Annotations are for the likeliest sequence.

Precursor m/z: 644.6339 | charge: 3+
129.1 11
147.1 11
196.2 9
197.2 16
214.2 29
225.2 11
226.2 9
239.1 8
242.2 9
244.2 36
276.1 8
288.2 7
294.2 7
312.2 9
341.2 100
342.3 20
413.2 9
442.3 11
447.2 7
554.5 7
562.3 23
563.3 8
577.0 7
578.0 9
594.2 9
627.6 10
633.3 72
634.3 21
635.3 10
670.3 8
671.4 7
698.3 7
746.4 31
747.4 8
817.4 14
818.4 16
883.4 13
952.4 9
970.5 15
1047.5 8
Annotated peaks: 147.1 a2; 294.2 b3-H2O; 312.2 b3; 413.2 b4; 562.3 y5; 563.3 y5 M+1; 594.2 b10++; 633.3 y6; 634.3 y6 M+1; 698.3 b6; 746.4 y7; 747.4 y7 M+1; 883.4 y8; 952.4 y9-H3PO4
Best candidate: SSHTWVALS[+79.9663]HIAGLCNR (prob. 40%); alternatively SSHT[+79.9663]WVALSHIAGLCNR (prob. 35%); alternatively S[+79.9663]SHTWVALSHIAGLCNR (prob. 15%); alternatively SS[+79.9663]HTWVALSHIAGLCNR (prob. 10%)
Too few site-determining ions to place the modification firmly.
Protein's organism: Mus musculus; Observed mass: 1930.880 Da

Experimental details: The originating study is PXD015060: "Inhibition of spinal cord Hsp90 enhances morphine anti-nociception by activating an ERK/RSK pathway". The sample was obtained from Mus musculus. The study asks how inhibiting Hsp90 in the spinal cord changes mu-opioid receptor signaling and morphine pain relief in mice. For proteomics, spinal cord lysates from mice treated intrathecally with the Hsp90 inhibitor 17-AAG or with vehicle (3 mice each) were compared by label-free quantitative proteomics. Sample details: material: spinal cord lysate; extract: SDS-PAGE gel slice, in-gel trypsin digest. The spectra were recorded on Orbitrap Fusion Lumos. Fragment masses are of low resolution, good to about 0.5 m/z.